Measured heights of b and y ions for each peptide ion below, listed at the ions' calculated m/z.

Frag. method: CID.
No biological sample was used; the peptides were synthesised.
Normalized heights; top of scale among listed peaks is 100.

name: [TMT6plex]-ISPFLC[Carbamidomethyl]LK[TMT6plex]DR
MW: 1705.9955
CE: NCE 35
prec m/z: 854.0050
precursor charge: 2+
mass/charge & int & Annotation \\
343.254 & 31 & b1 \\
430.286 & 36 & b2 \\
639.366 & 16 & y8^2 \\
647.404 & 5 & y3 \\
674.407 & 9 & b4 \\
682.882 & 28 & y9^2 \\
709.436 & 4 & b8^2 \\
760.488 & 5 & y4 \\
766.949 & 64 & b9^2 \\
787.492 & 11 & b5 \\
920.518 & 11 & y5 \\
947.522 & 5 & b6 \\
1033.603 & 7 & y6 \\
1060.606 & 3 & b7 \\
1180.671 & 3 & y7 \\
1277.724 & 57 & y8 \\
1364.756 & 68 & y9 \\
1417.864 & 4 & b8 \\
1532.891 & 100 & b9 \\

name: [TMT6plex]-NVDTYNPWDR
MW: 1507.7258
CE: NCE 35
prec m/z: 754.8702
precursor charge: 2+
mass/charge & int & Annotation \\
290.146 & 2 & y2 \\
344.213 & 20 & b1 \\
443.282 & 13 & b2 \\
476.225 & 1 & y3 \\
533.733 & 1 & y8^2 \\
558.308 & 100 & b3 \\
573.278 & 17 & y4 \\
659.356 & 13 & b4 \\
687.321 & 9 & y5 \\
822.419 & 14 & b5 \\
850.384 & 8 & y6 \\
936.462 & 63 & b6 \\
951.432 & 95 & y7 \\
1033.515 & 3 & b7 \\
1066.459 & 19 & y8 \\
1165.527 & 12 & y9 \\
1219.594 & 4 & b8 \\
1334.621 & 39 & b9 \\

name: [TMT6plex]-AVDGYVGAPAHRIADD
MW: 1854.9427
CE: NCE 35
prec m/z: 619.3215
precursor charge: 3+
mass/charge & int & Annotation \\
249.072 & 3 & y2 \\
301.207 & 3 & b1 \\
320.109 & 1 & y3 \\
363.680 & 11 & y6^2 \\
399.199 & 5 & y7^2 \\
400.276 & 2 & b2 \\
433.193 & 2 & y4 \\
447.725 & 55 & y8^2 \\
483.244 & 11 & y9^2 \\
511.754 & 14 & y10^2 \\
515.303 & 13 & b3 \\
561.289 & 22 & y11^2 \\
572.324 & 28 & b4 \\
589.294 & 21 & y5 \\
634.335 & 6 & b11^2 \\
642.820 & 1 & y12^2 \\
671.331 & 11 & y13^2 \\
712.386 & 12 & b12^2 \\
726.353 & 20 & y6 \\
728.844 & 4 & y14^2 \\
735.387 & 100 & b5 \\
768.928 & 4 & b13^2 \\
778.379 & 2 & y15^2 \\
797.390 & 10 & y7 \\
804.446 & 7 & b14^2 \\
834.456 & 19 & b6 \\
861.960 & 2 & b15^2 \\
891.477 & 30 & b7 \\
894.443 & 99 & y8 \\
962.514 & 43 & b8 \\
965.480 & 5 & y9 \\
1022.501 & 23 & y10 \\
1121.570 & 1 & y11 \\
1130.604 & 2 & b10 \\

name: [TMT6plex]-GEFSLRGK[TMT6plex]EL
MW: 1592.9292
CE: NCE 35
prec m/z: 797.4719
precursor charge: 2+
mass/charge & int & Annotation \\
287.192 & 3 & b1 \\
416.234 & 21 & b2 \\
460.264 & 2 & b6^2 \\
472.808 & 2 & y6^2 \\
516.324 & 3 & y7^2 \\
563.303 & 10 & b3 \\
589.858 & 65 & y8^2 \\
618.402 & 6 & y3 \\
650.335 & 11 & b4 \\
654.380 & 10 & y9^2 \\
667.403 & 35 & b8^2 \\
675.424 & 49 & y4 \\
731.925 & 100 & b9^2 \\
763.419 & 8 & b5 \\
831.525 & 6 & y5 \\
919.520 & 24 & b6 \\
944.609 & 7 & y6 \\
976.541 & 3 & b7 \\
1031.641 & 9 & y7 \\
1178.709 & 23 & y8 \\
1307.752 & 5 & y9 \\

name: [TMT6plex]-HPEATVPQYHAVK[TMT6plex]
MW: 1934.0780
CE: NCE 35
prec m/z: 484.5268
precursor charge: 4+
mass/charge & int & Annotation \\
297.166 & 12 & b3^2 \\
332.684 & 8 & b4^2 \\
342.224 & 4 & y4^2 \\
357.876 & 6 & y7^3 \\
367.229 & 43 & b1 \\
376.276 & 7 & y1 \\
383.208 & 12 & b5^2 \\
390.899 & 1 & y8^3 \\
423.755 & 9 & y5^2 \\
424.582 & 5 & y9^3 \\
432.742 & 5 & b6^2 \\
448.261 & 2 & y10^3 \\
463.909 & 2 & b10^3 \\
464.282 & 17 & b2 \\
475.344 & 35 & y2 \\
520.610 & 2 & b12^3 \\
523.626 & 100 & y12^3 \\
536.311 & 70 & y7^2 \\
545.298 & 4 & b8^2 \\
546.381 & 12 & y3 \\
585.845 & 8 & y8^2 \\
593.324 & 3 & b3 \\
626.830 & 3 & b9^2 \\
636.369 & 12 & y9^2 \\
664.362 & 2 & b4 \\
671.888 & 20 & y10^2 \\
683.440 & 2 & y4 \\
736.409 & 4 & y11^2 \\
765.409 & 2 & b5 \\
784.935 & 3 & y12^2 \\
846.503 & 1 & y5 \\
864.478 & 3 & b6 \\

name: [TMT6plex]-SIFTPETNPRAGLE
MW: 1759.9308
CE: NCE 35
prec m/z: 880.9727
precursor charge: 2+
mass/charge & int & Annotation \\
317.202 & 18 & b1 \\
318.166 & 1 & y3 \\
429.227 & 2 & y8^2 \\
430.286 & 26 & b2 \\
542.275 & 1 & y10^2 \\
545.304 & 2 & y5 \\
577.355 & 42 & b3 \\
592.799 & 2 & y11^2 \\
642.357 & 22 & y6 \\
678.402 & 57 & b4 \\
686.875 & 19 & b10^2 \\
722.875 & 3 & y13^2 \\
750.904 & 6 & b12^2 \\
756.400 & 7 & y7 \\
775.455 & 2 & b5 \\
807.446 & 37 & b13^2 \\
857.448 & 37 & y8 \\
904.498 & 21 & b6 \\
986.490 & 4 & y9 \\
1005.545 & 7 & b7 \\
1083.543 & 100 & y10 \\
1119.588 & 24 & b8 \\
1184.591 & 33 & y11 \\
1216.641 & 1 & b9 \\
1331.659 & 40 & y12 \\
1444.743 & 14 & y13 \\

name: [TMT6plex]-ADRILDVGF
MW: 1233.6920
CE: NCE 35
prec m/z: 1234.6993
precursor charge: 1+
mass/charge & int & Annotation \\
416.234 & 3 & b2 \\
572.335 & 3 & b3 \\
685.419 & 1 & b4 \\
798.503 & 4 & b5 \\
819.472 & 26 & y7 \\
913.530 & 100 & b6 \\
934.499 & 1 & y8 \\
1012.599 & 8 & b7 \\
1069.620 & 7 & b8 \\

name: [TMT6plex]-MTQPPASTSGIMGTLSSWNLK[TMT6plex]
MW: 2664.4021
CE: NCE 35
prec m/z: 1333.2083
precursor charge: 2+
mass/charge & int & Annotation \\
376.276 & 3 & y1 \\
462.258 & 13 & b2 \\
489.360 & 8 & y2 \\
590.317 & 64 & b3 \\
603.403 & 15 & y3 \\
683.374 & 4 & y10^2 \\
687.370 & 7 & b4 \\
784.422 & 2 & b5 \\
789.482 & 12 & y4 \\
811.942 & 3 & y13^2 \\
855.460 & 10 & b6 \\
862.466 & 2 & y14^2 \\
876.514 & 15 & y5 \\
941.501 & 1 & y16^2 \\
942.492 & 13 & b7 \\
963.546 & 33 & y6 \\
990.027 & 3 & y17^2 \\
1038.553 & 100 & y18^2 \\
1043.539 & 10 & b8 \\
1076.630 & 15 & y7 \\
1102.583 & 3 & y19^2 \\
1130.571 & 10 & b9 \\
1153.107 & 1 & y20^2 \\
1177.678 & 9 & y8 \\
1187.593 & 12 & b10 \\
1234.699 & 42 & y9 \\
1300.677 & 50 & b11 \\
1365.740 & 31 & y10 \\
1431.717 & 20 & b12 \\
1478.824 & 7 & y11 \\
1488.739 & 6 & b13 \\
1535.845 & 18 & y12 \\
1589.786 & 5 & b14 \\
1622.877 & 17 & y13 \\
1702.871 & 11 & b15 \\
1723.925 & 11 & y14 \\
1789.903 & 7 & b16 \\
1810.957 & 15 & y15 \\
1876.935 & 3 & b17 \\
1881.994 & 5 & y16 \\
1979.047 & 14 & y17 \\

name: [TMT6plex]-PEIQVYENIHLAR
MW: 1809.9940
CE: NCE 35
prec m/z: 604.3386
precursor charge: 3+
mass/charge & int & Annotation \\
359.240 & 29 & y3 \\
456.266 & 29 & b2 \\
496.299 & 71 & y4 \\
508.270 & 29 & y8^2 \\
569.350 & 43 & b3 \\
697.408 & 86 & b4 \\
723.426 & 57 & y6 \\
726.888 & 29 & b10^2 \\
783.430 & 29 & b11^2 \\
796.477 & 100 & b5 \\
818.948 & 29 & b12^2 \\
852.469 & 43 & y7 \\
1015.532 & 29 & y8 \\